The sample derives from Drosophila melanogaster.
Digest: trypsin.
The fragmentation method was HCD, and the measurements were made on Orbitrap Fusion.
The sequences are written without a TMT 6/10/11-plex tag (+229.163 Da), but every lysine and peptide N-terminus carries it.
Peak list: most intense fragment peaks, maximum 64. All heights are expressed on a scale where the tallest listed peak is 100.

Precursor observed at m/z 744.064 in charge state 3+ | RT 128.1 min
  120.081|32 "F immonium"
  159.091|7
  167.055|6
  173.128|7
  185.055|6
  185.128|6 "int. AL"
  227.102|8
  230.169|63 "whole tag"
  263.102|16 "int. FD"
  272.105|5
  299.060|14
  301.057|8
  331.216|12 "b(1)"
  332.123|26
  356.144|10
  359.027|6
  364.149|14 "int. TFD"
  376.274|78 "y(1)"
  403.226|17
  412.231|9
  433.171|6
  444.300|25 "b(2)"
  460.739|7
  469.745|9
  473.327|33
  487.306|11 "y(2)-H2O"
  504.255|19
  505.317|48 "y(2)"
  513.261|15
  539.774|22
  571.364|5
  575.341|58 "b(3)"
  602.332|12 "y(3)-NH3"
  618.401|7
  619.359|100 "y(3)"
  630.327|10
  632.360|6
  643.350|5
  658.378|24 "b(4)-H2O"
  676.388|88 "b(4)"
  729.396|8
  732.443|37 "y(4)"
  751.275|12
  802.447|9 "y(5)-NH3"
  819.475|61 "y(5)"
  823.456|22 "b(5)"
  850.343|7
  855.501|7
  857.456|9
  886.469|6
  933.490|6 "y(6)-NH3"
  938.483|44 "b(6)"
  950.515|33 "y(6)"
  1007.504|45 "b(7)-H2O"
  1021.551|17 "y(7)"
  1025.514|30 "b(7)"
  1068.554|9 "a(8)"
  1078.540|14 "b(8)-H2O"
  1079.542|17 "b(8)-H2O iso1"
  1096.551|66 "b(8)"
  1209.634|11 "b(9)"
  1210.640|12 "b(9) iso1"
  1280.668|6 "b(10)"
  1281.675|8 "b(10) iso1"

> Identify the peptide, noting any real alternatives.
1. TIMTFDSALAMSLNEK (prob. 99%)